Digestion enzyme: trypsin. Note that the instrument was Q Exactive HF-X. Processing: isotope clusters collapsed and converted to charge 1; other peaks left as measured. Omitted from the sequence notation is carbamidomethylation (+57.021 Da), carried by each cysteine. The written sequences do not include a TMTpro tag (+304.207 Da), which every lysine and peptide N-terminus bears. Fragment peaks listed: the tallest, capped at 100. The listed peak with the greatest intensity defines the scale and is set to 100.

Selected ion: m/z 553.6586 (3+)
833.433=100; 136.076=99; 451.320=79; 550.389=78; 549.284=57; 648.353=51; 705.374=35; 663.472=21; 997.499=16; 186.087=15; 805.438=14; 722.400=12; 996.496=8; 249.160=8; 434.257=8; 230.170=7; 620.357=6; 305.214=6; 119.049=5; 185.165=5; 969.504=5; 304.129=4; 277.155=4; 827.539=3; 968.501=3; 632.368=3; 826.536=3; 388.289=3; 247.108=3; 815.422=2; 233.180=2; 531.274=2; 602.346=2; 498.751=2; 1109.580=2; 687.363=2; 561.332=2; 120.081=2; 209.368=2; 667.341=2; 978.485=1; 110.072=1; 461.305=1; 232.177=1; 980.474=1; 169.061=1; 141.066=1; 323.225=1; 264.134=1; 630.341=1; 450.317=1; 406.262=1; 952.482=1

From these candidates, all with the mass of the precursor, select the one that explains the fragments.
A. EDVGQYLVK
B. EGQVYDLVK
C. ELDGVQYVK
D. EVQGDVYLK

Answer: A, EDVGQYLVK.

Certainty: 99%
Fragment annotation:
ion	m/z
y1	451.320
y2	550.389
y3	663.472
y4	826.536
b1	434.257
b2	549.284
b3	648.353
b4	705.374
b5	833.433
b6	996.496
b7	1109.580
b2-H2O	531.274
b3-H2O	630.341
b4-H2O	687.363
b5-H2O	815.422
b6-H2O	978.485
a1	406.262
a3	620.357
a5	805.438
a6	968.501
internal GQ	186.087
internal YL-CO	249.160
internal YL	277.155
imm(Y)	136.076
whole tag	305.214